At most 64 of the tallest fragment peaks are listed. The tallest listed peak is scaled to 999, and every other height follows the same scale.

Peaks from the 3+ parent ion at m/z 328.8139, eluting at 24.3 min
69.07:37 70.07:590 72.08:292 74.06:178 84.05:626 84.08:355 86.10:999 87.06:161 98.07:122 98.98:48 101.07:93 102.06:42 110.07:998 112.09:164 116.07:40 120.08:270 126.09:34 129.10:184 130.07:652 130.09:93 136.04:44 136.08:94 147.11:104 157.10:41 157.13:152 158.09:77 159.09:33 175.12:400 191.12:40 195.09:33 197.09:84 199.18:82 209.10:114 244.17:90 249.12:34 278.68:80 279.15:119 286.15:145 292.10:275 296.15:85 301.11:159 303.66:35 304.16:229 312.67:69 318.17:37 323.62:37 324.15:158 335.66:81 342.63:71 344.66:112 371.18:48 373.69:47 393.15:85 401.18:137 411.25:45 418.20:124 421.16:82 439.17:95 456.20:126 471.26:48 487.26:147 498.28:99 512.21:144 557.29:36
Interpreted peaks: 175.12 = y1 +R, 304.16 = y2 +E, 418.20 = y3 +N, 324.15 = b2 +HW, 439.17 = b3 +D, 158.09 = y1-NH3, 286.15 = y2-H2O, 401.18 = y3-NH3, 421.16 = b3-H2O, 296.15 = a2, 84.05 = immonium E-H2O, 87.06 = immonium N, 101.07 = immonium Q, 102.06 = immonium E, 110.07 = immonium H, 112.09 = immonium R-NH3, 159.09 = immonium W
Putative IDs:
#1 HWDQNER (confidence 95%)
Chemical formula: C41H57N15O14
Calculated mass: 983.4209 Da
Precursor error: -1.1 ppm
Share of listed intensity explained: 35%
Bond coverage: 5 of 6
Source protein: Amino acid transporter heavy chain SLC3A2 (Slc3a2, P10852)
Precursor neutral mass: 983.420 Da
Residues whose order the peaks leave open: H1-W2

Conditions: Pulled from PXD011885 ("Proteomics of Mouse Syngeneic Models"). The analysed material came from Mus musculus. Recorded for this sample: strain: 4T1; tumor type: breast cancer; extract: membrane-enriched fraction. Proteins were cut into peptides with trypsin. Which instrument and fragmentation? Q Exactive and HCD.